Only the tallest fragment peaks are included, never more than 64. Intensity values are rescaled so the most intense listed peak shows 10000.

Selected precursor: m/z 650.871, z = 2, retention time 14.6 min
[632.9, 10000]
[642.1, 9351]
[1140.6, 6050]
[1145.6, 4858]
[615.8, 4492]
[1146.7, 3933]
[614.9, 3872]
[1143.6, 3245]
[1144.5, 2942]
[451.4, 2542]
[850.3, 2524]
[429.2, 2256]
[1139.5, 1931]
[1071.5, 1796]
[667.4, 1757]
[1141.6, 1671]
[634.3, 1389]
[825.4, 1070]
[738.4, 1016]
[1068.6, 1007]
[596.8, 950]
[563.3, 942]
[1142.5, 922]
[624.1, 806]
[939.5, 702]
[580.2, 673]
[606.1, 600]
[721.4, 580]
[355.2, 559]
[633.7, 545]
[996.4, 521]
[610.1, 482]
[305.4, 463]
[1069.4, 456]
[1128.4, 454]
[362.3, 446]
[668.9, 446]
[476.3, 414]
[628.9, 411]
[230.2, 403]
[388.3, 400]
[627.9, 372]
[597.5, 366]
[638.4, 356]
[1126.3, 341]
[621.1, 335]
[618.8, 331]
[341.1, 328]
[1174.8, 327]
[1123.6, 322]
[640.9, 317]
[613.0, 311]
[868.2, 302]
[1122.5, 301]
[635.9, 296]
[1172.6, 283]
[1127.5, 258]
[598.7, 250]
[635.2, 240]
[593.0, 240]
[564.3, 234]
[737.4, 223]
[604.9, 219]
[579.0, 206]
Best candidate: [+304.2071]-GNSASEK[+304.2071], 0.99
PTMs: a TMTpro tag on the N-terminus and a TMTpro tag on K7
Cleavages seen: 6 of 6
What each peak is:
[632.9, 10000] (unassigned)
[642.1, 9351] (p-H2O++)
[1140.6, 6050] (unassigned)
[1145.6, 4858] (unassigned)
[615.8, 4492] (unassigned)
[1146.7, 3933] (unassigned)
[614.9, 3872] (unassigned)
[1143.6, 3245] (unassigned)
[1144.5, 2942] (unassigned)
[451.4, 2542] (y1)
[850.3, 2524] (b6)
[429.2, 2256] (unassigned)
[1139.5, 1931] (unassigned)
[1071.5, 1796] (unassigned)
[667.4, 1757] (y3)
[1141.6, 1671] (unassigned)
[634.3, 1389] (b4)
[825.4, 1070] (y5)
[738.4, 1016] (y4)
[1068.6, 1007] (unassigned)
[596.8, 950] (unassigned)
[563.3, 942] (b3)
[1142.5, 922] (unassigned)
[624.1, 806] (unassigned)
[939.5, 702] (y6)
[580.2, 673] (y2)
[606.1, 600] (unassigned)
[721.4, 580] (unassigned)
[355.2, 559] (unassigned)
[633.7, 545] (unassigned)
[996.4, 521] (unassigned)
[610.1, 482] (unassigned)
[305.4, 463] (unassigned)
[1069.4, 456] (unassigned)
[1128.4, 454] (unassigned)
[362.3, 446] (b1)
[668.9, 446] (unassigned)
[476.3, 414] (b2)
[628.9, 411] (unassigned)
[230.2, 403] (unassigned)
[388.3, 400] (unassigned)
[627.9, 372] (unassigned)
[597.5, 366] (unassigned)
[638.4, 356] (unassigned)
[1126.3, 341] (unassigned)
[621.1, 335] (unassigned)
[618.8, 331] (unassigned)
[341.1, 328] (unassigned)
[1174.8, 327] (unassigned)
[1123.6, 322] (unassigned)
[640.9, 317] (unassigned)
[613.0, 311] (unassigned)
[868.2, 302] (unassigned)
[1122.5, 301] (unassigned)
[635.9, 296] (unassigned)
[1172.6, 283] (unassigned)
[1127.5, 258] (unassigned)
[598.7, 250] (unassigned)
[635.2, 240] (b4 isotope)
[593.0, 240] (unassigned)
[564.3, 234] (b3 isotope)
[737.4, 223] (unassigned)
[604.9, 219] (unassigned)
[579.0, 206] (unassigned)

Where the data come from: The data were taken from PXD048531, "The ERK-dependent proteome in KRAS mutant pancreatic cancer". Taxonomy: Homo sapiens. Recorded for this sample: material: cultured cells; health: pancreatic ductal adenocarcinoma (KRAS mutant); extract: total peptides (global proteome); multiplexed conditions: SCH772984 1 uM vs vehicle (DMSO), 1 h and 24 h; fraction: 16. The peptides come from proteins digested with trypsin. For these measurements the instrument was Orbitrap Fusion Lumos and fragmentation was done by CID. MS2 resolution: low (0.5 m/z tolerance).